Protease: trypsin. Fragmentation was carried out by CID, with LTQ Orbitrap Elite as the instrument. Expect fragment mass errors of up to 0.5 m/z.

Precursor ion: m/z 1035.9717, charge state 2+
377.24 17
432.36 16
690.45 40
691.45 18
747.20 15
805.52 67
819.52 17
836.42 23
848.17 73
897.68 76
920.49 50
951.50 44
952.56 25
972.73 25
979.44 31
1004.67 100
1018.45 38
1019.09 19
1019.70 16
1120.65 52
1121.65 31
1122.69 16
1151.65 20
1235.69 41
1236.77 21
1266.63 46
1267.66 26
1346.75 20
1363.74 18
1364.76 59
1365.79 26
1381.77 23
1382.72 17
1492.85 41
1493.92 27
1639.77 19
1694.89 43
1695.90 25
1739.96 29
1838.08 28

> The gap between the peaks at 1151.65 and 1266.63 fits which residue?
gap=114.98; residue=aspartate (D); residue mass=115.03

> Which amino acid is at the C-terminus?
K = lysine.

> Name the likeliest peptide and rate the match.
NYVSDKEDSLDDEEVVSK (high)

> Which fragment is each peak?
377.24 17 b3
432.36 16 y4
690.45 40 y6
691.45 18 y6 13C
747.20 15 y13++
805.52 67 y7
819.52 17 b7-NH3
836.42 23 b7
848.17 73 y15++
897.68 76 y16++
920.49 50 y8
951.50 44 b8
952.56 25 b8 13C
972.73 25 unassigned
979.44 31 y17++
1004.67 100 unassigned
1018.45 38 unassigned
1019.09 19 unassigned
1019.70 16 unassigned
1120.65 52 y10
1121.65 31 y10 13C
1122.69 16 unassigned
1151.65 20 b10
1235.69 41 y11
1236.77 21 y11 13C
1266.63 46 b11
1267.66 26 b11 13C
1346.75 20 y12-H2O
1363.74 18 b12-H2O
1364.76 59 y12
1365.79 26 y12 13C
1381.77 23 b12
1382.72 17 b12 13C
1492.85 41 y13
1493.92 27 y13 13C
1639.77 19 b14
1694.89 43 y15
1695.90 25 y15 13C
1739.96 29 unassigned
1838.08 28 b16